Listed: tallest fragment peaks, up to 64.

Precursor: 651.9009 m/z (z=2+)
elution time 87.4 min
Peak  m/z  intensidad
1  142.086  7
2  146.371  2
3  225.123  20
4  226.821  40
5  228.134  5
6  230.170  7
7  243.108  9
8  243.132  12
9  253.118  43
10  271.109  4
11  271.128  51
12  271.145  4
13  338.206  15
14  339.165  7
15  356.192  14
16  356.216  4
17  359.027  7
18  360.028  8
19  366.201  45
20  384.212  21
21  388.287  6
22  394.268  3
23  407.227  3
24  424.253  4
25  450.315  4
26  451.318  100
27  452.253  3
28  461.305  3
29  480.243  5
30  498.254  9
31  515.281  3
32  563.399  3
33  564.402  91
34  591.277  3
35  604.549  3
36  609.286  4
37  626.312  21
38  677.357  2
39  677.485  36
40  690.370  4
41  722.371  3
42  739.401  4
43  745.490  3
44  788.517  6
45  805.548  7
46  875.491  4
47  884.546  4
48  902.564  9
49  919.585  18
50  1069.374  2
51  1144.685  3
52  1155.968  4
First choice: (ac)-NELVQILK(tmtpro)
Probability correct: 98%
Mods: acetylation on the N-terminus and a TMTpro tag on K8
Calculated monoisotopic mass: 1301.7879 Da
Precursor mass error: -0.5 ppm
Cleavages seen: 4 of 7
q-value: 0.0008
Precursor neutral mass: 1301.787 Da
Order not fixed by the main ion series: N1-V4
Peak labels:
y1: 451.318
y2: 564.402
y3: 677.485
y4: 805.548
b4: 498.254
b5: 626.312
b6: 739.401
y4-NH3: 788.517
b4-H2O: 480.243
b5-NH3: 609.286
b6-NH3: 722.371
int(EL-H2O): 225.123
int(VQ): 228.134
int(EL): 243.132

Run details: Cleaved with trypsin. Which instrument? Orbitrap Fusion Lumos.